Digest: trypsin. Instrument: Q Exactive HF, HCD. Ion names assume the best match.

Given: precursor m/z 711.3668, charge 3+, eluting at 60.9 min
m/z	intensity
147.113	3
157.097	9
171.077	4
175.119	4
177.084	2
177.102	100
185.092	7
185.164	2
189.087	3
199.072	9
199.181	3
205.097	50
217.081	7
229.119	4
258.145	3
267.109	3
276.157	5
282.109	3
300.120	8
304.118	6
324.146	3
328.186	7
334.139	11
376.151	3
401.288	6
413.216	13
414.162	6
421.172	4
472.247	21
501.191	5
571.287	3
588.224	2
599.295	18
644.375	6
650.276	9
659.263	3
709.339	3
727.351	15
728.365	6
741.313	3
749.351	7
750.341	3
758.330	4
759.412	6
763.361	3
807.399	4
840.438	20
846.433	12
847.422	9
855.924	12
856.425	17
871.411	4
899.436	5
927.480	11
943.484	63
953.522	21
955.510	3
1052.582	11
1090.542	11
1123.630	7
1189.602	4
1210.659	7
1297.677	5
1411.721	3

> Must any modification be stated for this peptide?
No modification to report.

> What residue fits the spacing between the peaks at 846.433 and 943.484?
Gap 97.051: proline (P), residue mass 97.053.

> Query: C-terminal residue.
Arginine (R).

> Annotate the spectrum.
175.119 -> y1 +R, 401.288 -> y3 +LL, 644.375 -> y5 +QD, 846.433 -> y7 +SD, 943.484 -> y8 +P, 472.247 -> y8²⁺, 229.119 -> b2 +ID, 328.186 -> b3 +V, 927.480 -> b8, 1090.542 -> b9 +Y, 1189.602 -> b10 +V, 709.339 -> y12-H2O²⁺, 282.109 -> internal-PSD-H2O, 300.120 -> internal-PSD

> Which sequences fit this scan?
{"IDVIKQDDYVPSDQDLLR": "99%"}

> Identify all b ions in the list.
b2, b3, b8, b9 and b10.